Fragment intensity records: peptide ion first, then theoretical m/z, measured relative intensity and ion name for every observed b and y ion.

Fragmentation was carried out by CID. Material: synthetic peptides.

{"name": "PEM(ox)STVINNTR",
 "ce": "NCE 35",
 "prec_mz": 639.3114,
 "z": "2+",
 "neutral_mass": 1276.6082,
 "mz_array": [227.103,276.167,358.706,374.138,390.210,409.230,461.170,504.252,526.264,562.218,590.785,617.337,661.286,716.405,774.370,817.453,888.413,904.485,1002.456,1051.520,1103.504,1180.563],
 "intensity_array": [16,4,1,31,11,1,9,56,14,13,4,100,14,53,14,25,4,49,3,45,1,5],
 "label": ["b2","y2","y6 2+","b3","y3","y7 2+","b4","y4","y9 2+","b5","y10 2+","y5","b6","y6","b7","y7","b8","y8","b9","y9","b10","y10"]}

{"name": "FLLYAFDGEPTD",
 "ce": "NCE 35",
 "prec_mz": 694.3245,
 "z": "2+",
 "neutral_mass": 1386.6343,
 "mz_array": [235.092,261.160,332.145,374.244,461.188,518.209,537.307,608.344,633.236,755.413,780.305,851.342,870.440,927.461,1014.405,1056.504,1127.489,1153.556,1254.604],
 "intensity_array": [3,7,49,14,3,10,32,33,93,100,36,38,12,4,17,74,6,2,6],
 "label": ["y2","b2","y3","b3","y4","y5","b4","b5","y6","b6","y7","y8","b7","b8","y9","b9","y10","b10","b11"]}

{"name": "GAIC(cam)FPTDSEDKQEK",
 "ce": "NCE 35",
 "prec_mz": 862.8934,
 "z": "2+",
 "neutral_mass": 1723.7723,
 "mz_array": [276.155,402.181,404.214,432.209,532.309,540.246,549.249,588.773,646.302,647.336,661.290,662.307,725.319,742.322,747.349,776.378,789.841,798.864,834.383,863.411,949.408,978.437,1078.451,1079.485,1176.538,1193.478,1321.573,1323.606,1449.631,1483.637,1578.674,1596.721,1667.758],
 "intensity_array": [3,5,8,2,17,4,15,13,5,16,5,20,6,38,5,23,21,30,24,1,3,7,9,10,100,9,5,24,3,4,12,3,1],
 "label": ["y2","b4","y3","y7 2+","y4","y9 2+","b5","y10 2+","b6","y5","b12 2+","y11 2+","b13 2+","y12 2+","b7","y6","b14 2+","y13 2+","y14 2+","y7","b9","y8","b10","y9","y10","b11","b12","y11","b13","y12","b14","y13","y14"]}

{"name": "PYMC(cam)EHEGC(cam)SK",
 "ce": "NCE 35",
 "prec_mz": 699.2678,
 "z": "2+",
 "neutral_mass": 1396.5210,
 "mz_array": [234.145,261.123,392.164,451.197,474.173,502.684,503.689,552.195,569.210,580.240,582.699,650.741,681.237,717.298,818.296,846.341,947.339,1004.360,1006.372,1137.412,1164.391,1251.423,1300.475],
 "intensity_array": [2,12,6,8,1,1,1,2,11,7,4,17,100,6,10,8,7,5,19,19,1,9,1],
 "label": ["y2","b2","b3","y4","b7 2+","b8 2+","y8 2+","b4","y9 2+","y5","b9 2+","y10 2+","b5","y6","b6","y7","b7","b8","y8","y9","b9","b10","y10"]}

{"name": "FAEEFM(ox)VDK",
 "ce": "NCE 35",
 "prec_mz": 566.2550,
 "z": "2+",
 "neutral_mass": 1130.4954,
 "mz_array": [219.113,262.140,328.160,348.155,361.208,392.681,457.202,477.198,492.721,508.244,624.266,655.312,771.302,784.355,870.370,913.397,984.434,985.397],
 "intensity_array": [31,8,2,10,9,1,6,13,3,10,4,31,5,38,9,100,13,13],
 "label": ["b2","y2","y5 2+","b3","y3","y6 2+","y7 2+","b4","y8 2+","y4","b5","y5","b6","y6","b7","y7","y8","b8"]}

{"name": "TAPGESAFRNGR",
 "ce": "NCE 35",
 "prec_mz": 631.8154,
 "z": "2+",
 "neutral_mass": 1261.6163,
 "mz_array": [232.140,270.145,327.166,346.183,360.699,404.215,456.209,459.227,468.736,497.247,502.284,516.249,543.241,545.773,581.292,614.278,649.353,720.390,761.346,807.422,917.448,936.465,993.486,1031.490,1088.512,1090.539],
 "intensity_array": [1,1,1,4,1,28,1,1,1,1,2,21,1,100,9,10,1,1,2,4,3,1,2,2,4,3],
 "label": ["y2","b3","b4","y3","y6 2+","y7 2+","b5","b9 2+","y8 2+","y9 2+","y4","b10 2+","b6","y10 2+","y11 2+","b7","y5","y6","b8","y7","b9","y8","y9","b10","b11","y10"]}